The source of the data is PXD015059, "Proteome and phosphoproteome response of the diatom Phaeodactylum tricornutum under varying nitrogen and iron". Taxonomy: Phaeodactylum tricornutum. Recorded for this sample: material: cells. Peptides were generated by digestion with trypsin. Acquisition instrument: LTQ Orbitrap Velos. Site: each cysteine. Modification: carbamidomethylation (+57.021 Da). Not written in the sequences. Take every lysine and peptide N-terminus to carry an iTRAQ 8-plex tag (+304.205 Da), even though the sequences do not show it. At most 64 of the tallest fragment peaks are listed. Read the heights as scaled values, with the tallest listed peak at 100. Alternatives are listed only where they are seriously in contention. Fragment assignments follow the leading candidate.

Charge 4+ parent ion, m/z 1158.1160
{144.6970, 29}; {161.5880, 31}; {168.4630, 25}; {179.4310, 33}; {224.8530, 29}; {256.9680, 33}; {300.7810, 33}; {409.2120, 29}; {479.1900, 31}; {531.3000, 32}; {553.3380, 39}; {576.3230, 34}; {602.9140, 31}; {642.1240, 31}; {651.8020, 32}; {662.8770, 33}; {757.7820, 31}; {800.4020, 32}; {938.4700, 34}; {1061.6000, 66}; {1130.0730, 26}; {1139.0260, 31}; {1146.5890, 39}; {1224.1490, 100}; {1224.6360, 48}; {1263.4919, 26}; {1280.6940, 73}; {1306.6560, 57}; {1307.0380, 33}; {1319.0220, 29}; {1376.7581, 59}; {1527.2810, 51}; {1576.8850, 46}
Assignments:
m/z 1061.6000: y9
m/z 531.3000: y9(2+)
m/z 1376.7581: y12
m/z 1576.8850: y14
m/z 553.3380: b2
m/z 1224.1490: b16(2+)
m/z 1280.6940: b17(2+)
m/z 1527.2810: b22(2+)
m/z 1130.0730: b14-18(2+)
First choice: FTPM(ox)FEGLDEEIDKGIISSYGVSITTLDEVFLLVAR - possible